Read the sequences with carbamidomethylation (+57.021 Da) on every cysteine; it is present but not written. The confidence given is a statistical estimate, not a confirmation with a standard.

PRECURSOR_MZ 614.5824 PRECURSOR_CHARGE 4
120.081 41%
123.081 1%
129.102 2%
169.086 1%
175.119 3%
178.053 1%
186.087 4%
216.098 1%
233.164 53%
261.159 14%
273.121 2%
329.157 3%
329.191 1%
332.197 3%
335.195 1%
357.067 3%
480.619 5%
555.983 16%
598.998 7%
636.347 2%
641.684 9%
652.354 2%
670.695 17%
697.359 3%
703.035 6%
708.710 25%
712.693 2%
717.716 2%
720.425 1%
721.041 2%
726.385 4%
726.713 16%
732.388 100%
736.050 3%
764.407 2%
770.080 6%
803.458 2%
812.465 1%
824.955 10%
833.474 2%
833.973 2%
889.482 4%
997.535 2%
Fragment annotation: 120.081 is F immonium, 175.119 is y1, 186.087 is int(AN), 216.098 is int(SQ), 233.164 is a2, 261.159 is b2, 273.121 is int(ANS), 329.191 is y3, 332.197 is b3, 335.195 is y6++, 480.619 is y13+++, 555.983 is y15+++, 598.998 is y16+++, 641.684 is y17+++, 652.354 is y6-NH3, 670.695 is y18+++, 708.710 is y19+++, 720.425 is y13++, 732.388 is y20+++, 770.080 is y21+++, 824.955 is y15-NH3++, 833.474 is y15++, 833.973 is y15++ isotope, 889.482 is y16-NH3++
Best hit: FIANSQEPEIRLTSSLPRSPGR - 0.99
Modifications: none | Elemental formula: C106H175N33O34 | Mass error: +1.0 ppm | Share of listed intensity explained: 85% | Source protein: Protein MENT (MENT, Q9BUN1) | Residues: 139-160 | Taxon: Homo sapiens | Residues the ladder does not order: P8-E9, I10-L16, P17-S19, P20-G21

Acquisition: Species: Homo sapiens. Sample conditions: material: ejaculated spermatozoa. Protease: trypsin. The fragments were produced by HCD.